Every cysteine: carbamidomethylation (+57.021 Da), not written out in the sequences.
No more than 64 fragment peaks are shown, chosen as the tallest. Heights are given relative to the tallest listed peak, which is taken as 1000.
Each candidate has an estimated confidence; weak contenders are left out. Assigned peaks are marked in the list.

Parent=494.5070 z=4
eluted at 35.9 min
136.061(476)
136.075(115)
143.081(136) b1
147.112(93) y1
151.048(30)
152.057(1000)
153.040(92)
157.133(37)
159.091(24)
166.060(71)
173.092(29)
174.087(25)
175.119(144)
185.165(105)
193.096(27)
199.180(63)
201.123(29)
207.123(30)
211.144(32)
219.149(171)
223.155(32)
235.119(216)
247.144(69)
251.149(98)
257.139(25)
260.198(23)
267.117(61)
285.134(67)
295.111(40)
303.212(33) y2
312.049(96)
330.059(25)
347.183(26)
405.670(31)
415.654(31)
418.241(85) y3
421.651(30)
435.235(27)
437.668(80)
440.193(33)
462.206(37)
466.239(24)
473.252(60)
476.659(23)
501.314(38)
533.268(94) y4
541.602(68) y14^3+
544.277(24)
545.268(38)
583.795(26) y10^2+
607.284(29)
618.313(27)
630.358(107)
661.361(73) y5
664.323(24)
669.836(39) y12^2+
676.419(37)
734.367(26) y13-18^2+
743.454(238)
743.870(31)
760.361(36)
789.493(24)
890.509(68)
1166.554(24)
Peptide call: [Carbamyl]-VIPHFTATADAFKDDRK
Certainty: 90%
PTMs: carbamylation on the N-terminus
Calculated monoisotopic mass: 1973.9959 Da
Error: +1.5 ppm
Bonds covered: 9 of 16
Taxon: Homo sapiens
Observed mass: 1973.999 Da
Stretches of unproven order: I2-P3, H4-F5, T6-A7, T8-F12

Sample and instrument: Taxonomy: Homo sapiens. Recorded for this sample: material: lung tissue; clinical group: lung squamous cell carcinoma tumor; method: label-free LC-MS/MS, Q Exactive, basic reversed-phase fractionation; fraction: bRPLC fraction 05. The sample was digested using trypsin. Method used for fragmentation: HCD.